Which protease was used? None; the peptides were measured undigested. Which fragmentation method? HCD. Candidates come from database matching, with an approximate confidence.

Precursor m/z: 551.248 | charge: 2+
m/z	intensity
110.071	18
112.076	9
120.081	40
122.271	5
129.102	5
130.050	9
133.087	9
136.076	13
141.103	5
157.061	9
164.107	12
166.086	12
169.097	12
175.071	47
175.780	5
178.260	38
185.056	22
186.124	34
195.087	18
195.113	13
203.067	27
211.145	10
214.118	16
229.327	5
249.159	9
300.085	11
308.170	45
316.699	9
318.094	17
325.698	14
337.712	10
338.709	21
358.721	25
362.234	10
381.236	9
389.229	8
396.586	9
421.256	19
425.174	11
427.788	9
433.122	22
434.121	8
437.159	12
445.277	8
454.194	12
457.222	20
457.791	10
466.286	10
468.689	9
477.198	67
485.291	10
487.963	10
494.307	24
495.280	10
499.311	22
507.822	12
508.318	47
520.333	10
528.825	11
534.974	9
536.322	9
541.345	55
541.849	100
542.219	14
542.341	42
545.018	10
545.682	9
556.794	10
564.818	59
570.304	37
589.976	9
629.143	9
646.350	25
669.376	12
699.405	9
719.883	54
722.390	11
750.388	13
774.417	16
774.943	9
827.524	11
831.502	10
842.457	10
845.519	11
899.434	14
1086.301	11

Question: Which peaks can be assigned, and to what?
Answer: immonium H at 110.071, a2 at 175.071, b2-18 at 185.056, b2 at 203.067, b3-18 at 300.085, b3 at 318.094, b4 at 433.122, y4 at 457.222, y5 at 570.304, y6 at 669.376, y8 at 899.434

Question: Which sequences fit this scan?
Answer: DSDDVLGHIM
Posterior probability: 99%

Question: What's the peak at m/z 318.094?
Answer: m/z 318.094: b3, the first 3 residues (DSD), charge 1+.

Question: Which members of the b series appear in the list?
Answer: b2, b3 and b4.